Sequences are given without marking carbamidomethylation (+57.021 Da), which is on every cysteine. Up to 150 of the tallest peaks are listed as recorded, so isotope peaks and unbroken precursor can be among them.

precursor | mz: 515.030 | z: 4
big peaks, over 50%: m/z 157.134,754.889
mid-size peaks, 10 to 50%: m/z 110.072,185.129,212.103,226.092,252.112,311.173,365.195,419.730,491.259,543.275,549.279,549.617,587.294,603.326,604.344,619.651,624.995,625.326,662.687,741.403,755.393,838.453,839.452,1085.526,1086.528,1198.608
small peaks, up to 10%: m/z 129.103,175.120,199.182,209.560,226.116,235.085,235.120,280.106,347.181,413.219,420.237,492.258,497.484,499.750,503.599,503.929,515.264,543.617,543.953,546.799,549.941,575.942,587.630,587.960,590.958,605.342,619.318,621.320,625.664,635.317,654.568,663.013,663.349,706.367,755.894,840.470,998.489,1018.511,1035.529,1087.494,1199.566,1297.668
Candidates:
- ALINHPNVISCPHLGASTR (fairly confident)
Modifications: only the fixed ones; Calculated monoisotopic mass: 2056.0636 Da; Intensity explained: 76%; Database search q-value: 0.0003; Source protein: D-3-phosphoglycerate dehydrogenase (PHGDH, A0A6J0V9D8); Protein positions: 432-450; Neutral mass: 2056.091 Da; Order not shown by the fragments: G15-T18
Matched peaks: immonium H at 110.072; a2 at 157.134; y1 at 175.120; b2 at 185.129; PN internal at 212.103; HP internal at 235.120; NH internal at 252.112; PNV internal at 311.173; INH internal at 365.195; y8^2 at 419.730; y5 at 491.259; y5 M+1 at 492.258; y9^2 at 499.750; y14^3 at 503.599; y14^3 M+1 at 503.929; y15^3 at 549.279; y15^3 M+1 at 549.617; y16^3 at 587.294; y16^3 M+1 at 587.630; y16^3 M+2 at 587.960; y6 at 604.344; y6 M+1 at 605.342; y17^3 at 624.995; y17^3 M+1 at 625.326; y17^3 M+2 at 625.664; y18^3 at 662.687; y13^2 at 706.367; y7 at 741.403; y14^2 at 754.889; y14^2 M+1 at 755.393; y14^2 M+2 at 755.894; y8 at 838.453; y8 M+1 at 839.452; y9 at 998.489; y10 at 1085.526; y10 M+1 at 1086.528; y11 at 1198.608; y12 at 1297.668

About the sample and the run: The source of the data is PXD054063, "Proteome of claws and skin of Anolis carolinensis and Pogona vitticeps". Organisms in this study: Anolis carolinensis and Pogona vitticeps. The sample: material: back skin. Protease used: trypsin. The peptide ions were fragmented by HCD; the mass spectrometer was Orbitrap Exploris 480.